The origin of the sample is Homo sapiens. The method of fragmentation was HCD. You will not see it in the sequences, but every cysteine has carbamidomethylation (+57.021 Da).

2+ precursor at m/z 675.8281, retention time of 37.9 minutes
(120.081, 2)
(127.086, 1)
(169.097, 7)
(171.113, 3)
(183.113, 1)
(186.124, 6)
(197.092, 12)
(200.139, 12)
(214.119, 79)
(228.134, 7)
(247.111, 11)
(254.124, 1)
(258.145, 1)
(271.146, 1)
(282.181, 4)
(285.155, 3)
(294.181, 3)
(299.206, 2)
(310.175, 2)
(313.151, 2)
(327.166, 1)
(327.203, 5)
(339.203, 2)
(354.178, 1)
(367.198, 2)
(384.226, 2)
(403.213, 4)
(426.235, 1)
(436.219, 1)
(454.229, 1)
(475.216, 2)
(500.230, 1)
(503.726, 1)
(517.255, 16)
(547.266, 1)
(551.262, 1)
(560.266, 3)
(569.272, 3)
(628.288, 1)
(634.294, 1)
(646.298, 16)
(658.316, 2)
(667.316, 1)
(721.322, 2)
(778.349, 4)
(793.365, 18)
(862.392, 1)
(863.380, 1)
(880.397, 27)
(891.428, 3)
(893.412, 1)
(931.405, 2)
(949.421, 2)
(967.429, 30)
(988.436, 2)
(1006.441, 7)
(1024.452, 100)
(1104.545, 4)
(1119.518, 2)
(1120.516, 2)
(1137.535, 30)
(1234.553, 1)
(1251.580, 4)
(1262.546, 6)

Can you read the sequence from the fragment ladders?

A precursor at m/z 675.8281 with charge 2+ means a neutral mass of 1349.642 Da.

For the y series, read from the C-terminus and start from water plus a proton (19.018):
y2 247.111: +228.093 = a gap, perhaps D + L/I, or E + V, or M + P, or N + N
y3 403.213: +156.102 = R
y4 517.255: +114.042 = N
y5 646.298: +129.043 = E
y6 793.365: +147.067 = F
y7 880.397: +87.032 = S
y8 967.429: +87.032 = S
y9 1024.452: +57.023 = G
y10 1137.535: +113.083 = L/I
y11 1251.580: +114.045 = N
Going from the last y ion to the whole peptide (MH+): 99.07 = V

Reading from the N-terminal end, the b series starts at a proton (1.007):
b2 214.119: +213.112 = a gap, perhaps G + R, or N + V
b3 327.203: +113.084 = L/I
b4 384.226: +57.023 = G
b? 1104.545: +720.319 = a stretch of undetermined residues
MH+ - H2O - last b ion: 228.09 = a gap, perhaps D + L/I, or E + V, or M + P, or N + N

Combined: VNLGSSFENR<gap 228.093>. These steps give only the mass of each gap. L is written for L/I.

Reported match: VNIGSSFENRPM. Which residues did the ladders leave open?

228.093 Da is PM, whose residues add up to 228.093.
Its calculated mass is 1349.640 Da, and the precursor gives 1349.642.

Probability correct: 99%
What each peak is: 120.081 imm(F) | 171.113 int(IG) | 186.124 a2 | 197.092 b2-NH3 | 200.139 int(NI-CO) | 214.119 b2 | 228.134 int(NI) | 247.111 y2 | 258.145 int(IGS) | 285.155 int(NIG) | 299.206 a3 | 310.175 b3-NH3 | 327.203 b3 | 367.198 b4-NH3 | 384.226 b4 | 403.213 y3 | 454.229 b5-NH3 | 475.216 y8-H2O²⁺ | 500.230 y4-NH3 | 503.726 y9-H2O²⁺ | 517.255 y4 | 547.266 int(FENR) | 560.266 y10-H2O²⁺ | 569.272 y10²⁺ | 628.288 y5-H2O | 646.298 y5 | 667.316 precursor-NH3²⁺ | 793.365 y6 | 862.392 y7-H2O | 863.380 y7-NH3 | 880.397 y7 | 949.421 y8-H2O | 967.429 y8 | 1006.441 y9-H2O | 1024.452 y9 | 1104.545 b10 | 1119.518 y10-H2O | 1120.516 y10-NH3 | 1137.535 y10 | 1234.553 y11-NH3 | 1251.580 y11